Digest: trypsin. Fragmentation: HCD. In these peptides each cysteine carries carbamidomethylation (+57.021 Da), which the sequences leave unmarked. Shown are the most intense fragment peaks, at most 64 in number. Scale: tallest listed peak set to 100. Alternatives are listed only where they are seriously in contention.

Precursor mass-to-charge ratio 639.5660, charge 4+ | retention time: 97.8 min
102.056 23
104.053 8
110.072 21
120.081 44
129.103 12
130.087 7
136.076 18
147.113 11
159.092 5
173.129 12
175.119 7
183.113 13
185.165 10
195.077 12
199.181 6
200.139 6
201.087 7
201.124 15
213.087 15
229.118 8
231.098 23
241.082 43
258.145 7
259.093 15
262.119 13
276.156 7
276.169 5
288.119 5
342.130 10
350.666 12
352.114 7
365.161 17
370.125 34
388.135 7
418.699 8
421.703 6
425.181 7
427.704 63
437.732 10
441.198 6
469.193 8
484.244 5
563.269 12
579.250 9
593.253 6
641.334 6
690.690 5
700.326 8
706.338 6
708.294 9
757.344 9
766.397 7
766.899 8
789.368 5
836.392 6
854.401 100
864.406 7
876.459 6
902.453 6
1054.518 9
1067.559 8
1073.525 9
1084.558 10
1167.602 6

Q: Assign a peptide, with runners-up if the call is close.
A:
- EEEVFNYIHNILSIPGHSAEEK [confident]

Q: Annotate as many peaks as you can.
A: 854.40: y8, 427.70: y8++, 120.08: imm. F, 241.08: b2-H2O, 370.13: b3-H2O, 231.10: a2, 102.06: a1, 110.07: imm. H, 136.08: imm. Y, 259.09: b2, 201.12: int(LS), 183.11: int(LS-H2O), 262.12: int(FN), 173.13: int(LS-CO), 563.27: y5, 129.10: y1-H2O, 350.67: y6++, 147.11: y1, 1084.56: y19++, 1054.52: y10, 757.34: y7, 579.25: int(PGHSAE), 700.33: y6, 229.12: int(EV), 766.90: y14++ iso1, 469.19: b4-H2O, 418.70: y8-H2O++, 130.09: y1-NH3, 258.15: y2-H2O, 766.40: y14++, 276.16: y2, 388.14: b3, 201.09: int(AE), 425.18: int(FNY), 641.33: y17+++, 1167.60: y11, 836.39: y8-H2O, 288.12: int(SAE), 484.24: y9++

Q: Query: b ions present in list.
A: b2 and b3.

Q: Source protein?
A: Vacuolar protein sorting-associated protein 8 homolog (VPS8, Q8N3P4), residues 933 to 954.